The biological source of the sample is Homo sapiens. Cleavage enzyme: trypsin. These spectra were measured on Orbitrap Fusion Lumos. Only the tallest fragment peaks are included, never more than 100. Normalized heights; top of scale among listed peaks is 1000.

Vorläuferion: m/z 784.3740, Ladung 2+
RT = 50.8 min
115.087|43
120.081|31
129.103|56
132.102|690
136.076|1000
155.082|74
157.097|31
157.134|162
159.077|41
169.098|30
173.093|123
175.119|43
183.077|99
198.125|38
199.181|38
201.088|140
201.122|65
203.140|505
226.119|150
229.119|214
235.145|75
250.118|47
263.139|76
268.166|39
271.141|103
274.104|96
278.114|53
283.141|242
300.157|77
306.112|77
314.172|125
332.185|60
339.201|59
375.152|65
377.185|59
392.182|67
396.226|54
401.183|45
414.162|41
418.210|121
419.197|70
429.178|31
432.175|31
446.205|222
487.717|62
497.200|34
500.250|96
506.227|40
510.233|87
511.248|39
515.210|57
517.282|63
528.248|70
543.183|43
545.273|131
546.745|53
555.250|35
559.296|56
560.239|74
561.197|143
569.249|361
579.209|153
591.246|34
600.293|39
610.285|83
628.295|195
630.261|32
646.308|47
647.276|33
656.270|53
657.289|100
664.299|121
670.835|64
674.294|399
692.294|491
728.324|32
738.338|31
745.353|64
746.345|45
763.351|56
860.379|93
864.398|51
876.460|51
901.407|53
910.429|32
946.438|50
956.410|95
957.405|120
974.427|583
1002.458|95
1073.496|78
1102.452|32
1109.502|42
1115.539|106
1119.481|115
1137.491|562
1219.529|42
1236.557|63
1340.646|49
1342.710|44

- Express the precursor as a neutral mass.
  By the relation M = (m/z − 1.00728) × 2, M is 1566.733 Da.

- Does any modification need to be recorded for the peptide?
  Yes. Modification(s): oxidation on M6.

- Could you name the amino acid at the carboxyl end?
  Leucine or isoleucine, i.e. L/I.

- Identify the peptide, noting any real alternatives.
  1) TGDTGM[Oxidation]LPANYVEAI, probability 0.99

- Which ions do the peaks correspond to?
  132.102 y1; 136.076 Y immonium; 159.077 b2; 169.098 PA internal; 173.093 EA-CO internal; 183.077 EA-H2O internal; 201.088 EA internal; 201.122 VE-CO internal; 203.140 y2; 229.119 VE internal; 235.145 YV-CO internal; 250.118 NY-CO internal; 263.139 YV internal; 274.104 b3; 278.114 NY internal; 283.141 PAN internal; 300.157 VEA internal; 306.112 TGM[Oxidation] internal; 314.172 y3-H2O; 332.185 y3; 375.152 b4; 377.185 NYV internal; 392.182 YVE internal; 396.226 LPAN internal; 414.162 b5-H2O; 419.197 TGM[Oxidation]L internal; 432.175 b5; 446.205 PANY internal; 506.227 NYVE internal; 515.210 b6-CH4SO; 545.273 PANYV internal; 561.197 b6-H2O; 579.209 b6; 628.295 b7-CH4SO; 664.299 a7; 692.294 b7; 860.379 b9; 910.429 b10-CH4SO; 946.438 a10; 956.410 b10-H2O; 957.405 b10-NH3; 974.427 b10; 1073.496 b11-CH4SO; 1109.502 a11; 1119.481 b11-H2O; 1137.491 b11; 1219.529 b12-NH3; 1236.557 b12

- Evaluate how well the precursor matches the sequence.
  The calculated value is m/z 784.3691, and the resulting error is +6.3 ppm.

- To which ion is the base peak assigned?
  It is Y immonium at m/z 136.076: the immonium ion of tyrosine.

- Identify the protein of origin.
  LIM and SH3 domain protein 1 (LASP1, Q14847), residues 247 to 261.

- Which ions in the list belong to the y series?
  y1, y2 and y3.